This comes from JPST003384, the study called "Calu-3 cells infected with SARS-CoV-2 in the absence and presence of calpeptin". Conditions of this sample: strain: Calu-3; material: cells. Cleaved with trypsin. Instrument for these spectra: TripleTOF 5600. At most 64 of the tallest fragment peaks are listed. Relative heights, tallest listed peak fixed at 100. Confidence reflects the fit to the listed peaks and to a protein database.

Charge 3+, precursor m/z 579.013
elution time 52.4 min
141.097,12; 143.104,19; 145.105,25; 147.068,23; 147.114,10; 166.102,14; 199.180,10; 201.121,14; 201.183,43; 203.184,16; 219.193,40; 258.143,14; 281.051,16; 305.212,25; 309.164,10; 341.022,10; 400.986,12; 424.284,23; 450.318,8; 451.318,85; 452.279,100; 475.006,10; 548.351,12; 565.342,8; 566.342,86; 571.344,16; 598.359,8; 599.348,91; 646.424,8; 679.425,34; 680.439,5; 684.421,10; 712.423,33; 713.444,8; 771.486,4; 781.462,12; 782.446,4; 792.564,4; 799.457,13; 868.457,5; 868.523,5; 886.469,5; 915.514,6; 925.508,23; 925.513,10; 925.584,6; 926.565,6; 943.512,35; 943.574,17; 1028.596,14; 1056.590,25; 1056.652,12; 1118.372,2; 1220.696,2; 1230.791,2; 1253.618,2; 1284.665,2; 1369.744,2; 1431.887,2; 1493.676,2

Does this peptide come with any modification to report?
The answer is yes: an iTRAQ 8-plex tag on the N-terminus and an iTRAQ 8-plex tag on K10.

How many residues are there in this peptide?
A total of 10 residues.

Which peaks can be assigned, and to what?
{"b1": 452.279, "b2": 599.348, "y2": 566.342, "y1": 451.318, "b6": 943.512, "y3": 679.425, "b3": 712.423, "tag ion": 305.212, "b7": 1056.590, "b6-H2O": 925.508, "a1": 424.284, "a2": 571.344, "LS internal": 201.121, "SGL internal": 258.143, "a7": 1028.596, "b4": 799.457, "b4-H2O": 781.462, "a3": 684.421, "a6": 915.514}

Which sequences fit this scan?
(itraq8)-FFLSSGLIDK(itraq8), probability 0.99

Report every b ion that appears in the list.
b1, b2, b3, b4, b6 and b7.